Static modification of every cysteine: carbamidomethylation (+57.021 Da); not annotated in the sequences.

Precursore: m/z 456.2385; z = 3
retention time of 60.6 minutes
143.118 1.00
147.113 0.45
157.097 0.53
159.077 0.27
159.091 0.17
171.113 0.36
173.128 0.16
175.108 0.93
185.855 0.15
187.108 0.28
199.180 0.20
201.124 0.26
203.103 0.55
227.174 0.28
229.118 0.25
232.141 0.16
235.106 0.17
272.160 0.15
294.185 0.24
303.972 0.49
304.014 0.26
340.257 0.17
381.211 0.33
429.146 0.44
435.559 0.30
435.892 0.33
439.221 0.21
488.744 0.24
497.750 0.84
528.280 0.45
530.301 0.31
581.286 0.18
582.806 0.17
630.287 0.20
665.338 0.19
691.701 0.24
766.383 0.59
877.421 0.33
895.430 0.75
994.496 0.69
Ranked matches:
#1 TTGIVETHFSFK (confidence 0.99)
Precursor error: +0.6 ppm
Bonds covered: 9 of 11
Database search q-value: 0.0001
Source protein: Guanine nucleotide-binding protein G(o) subunit alpha (gnao1b, Q6P967)
Ions assigned:
- 143.118: GI-CO internal
- 147.113: y1
- 159.077: TG internal
- 171.113: GI internal
- 175.108: a2
- 201.124: VE-CO internal
- 203.103: b2
- 229.118: VE internal
- 235.106: FS internal
- 272.160: TGI internal
- 294.185: y2
- 381.211: y3
- 488.744: y8-H2O^2
- 497.750: y8^2
- 528.280: y4
- 582.806: y10^2
- 665.338: y5
- 766.383: y6
- 877.421: y7-H2O
- 895.430: y7
- 994.496: y8

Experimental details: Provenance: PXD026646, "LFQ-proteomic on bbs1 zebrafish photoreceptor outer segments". Sample organism: Danio rerio. Sample details: material: photoreceptor outer segments (retina); genotype: bbs1 knockout; time: adult, 5 months; extract: sucrose gradient enriched outer segments. Proteolysis: trypsin. The fragmentation method was HCD, and the measurements were made on Q Exactive HF.